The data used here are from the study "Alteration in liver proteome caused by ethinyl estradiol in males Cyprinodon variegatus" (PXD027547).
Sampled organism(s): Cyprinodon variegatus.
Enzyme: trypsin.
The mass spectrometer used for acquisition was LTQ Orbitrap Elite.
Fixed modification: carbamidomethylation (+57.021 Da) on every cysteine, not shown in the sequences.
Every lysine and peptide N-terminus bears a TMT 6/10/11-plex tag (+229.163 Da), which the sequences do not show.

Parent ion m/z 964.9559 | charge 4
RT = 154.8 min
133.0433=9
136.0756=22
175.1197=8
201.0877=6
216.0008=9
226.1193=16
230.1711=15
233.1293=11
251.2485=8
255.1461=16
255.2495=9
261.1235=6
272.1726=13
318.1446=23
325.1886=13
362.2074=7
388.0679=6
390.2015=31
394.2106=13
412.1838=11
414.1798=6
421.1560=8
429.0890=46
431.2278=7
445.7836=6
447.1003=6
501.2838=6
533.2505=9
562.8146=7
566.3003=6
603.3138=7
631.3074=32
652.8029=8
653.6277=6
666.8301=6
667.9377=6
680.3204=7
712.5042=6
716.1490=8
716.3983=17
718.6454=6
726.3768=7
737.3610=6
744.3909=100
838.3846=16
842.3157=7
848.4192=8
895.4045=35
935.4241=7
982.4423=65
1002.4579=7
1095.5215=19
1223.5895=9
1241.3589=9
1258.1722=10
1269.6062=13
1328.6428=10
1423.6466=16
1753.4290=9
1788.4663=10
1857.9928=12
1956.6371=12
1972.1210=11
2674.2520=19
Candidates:
  CPGSLPEGQNSPQVCPYGLYAEQLSGSAFTCPR (confidence 90%)
Molecular formula: C163[13C]4H255N44[15N]O54S3
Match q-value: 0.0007
Neutral mass: 3855.794 Da
Peak assignments: 133.0433 -> immonium C(cam), 136.0756 -> immonium Y, 175.1197 -> y1+, 201.0877 -> int AE, 226.1193 -> int PQ, 230.1711 -> cleaved tag, 233.1293 -> int PY-CO, 255.1461 -> y2-NH3+, 261.1235 -> int PY, 272.1726 -> y2+, 318.1446 -> int PYG, 325.1886 -> int PQV, 362.2074 -> a1+, 390.2015 -> b1+, 412.1838 -> int PEGQ, 421.1560 -> int CPY, 431.2278 -> int PYGL, 533.2505 -> y4+, 603.3138 -> a4+, 631.3074 -> b4+, 680.3204 -> y5+, 716.3983 -> a5+, 726.3768 -> b5-H2O+, 744.3909 -> b5+, 838.3846 -> y7+, 895.4045 -> y8+, 982.4423 -> y9+, 1095.5215 -> y10+, 1223.5895 -> y11+, 1269.6062 -> b10+, 1423.6466 -> y13+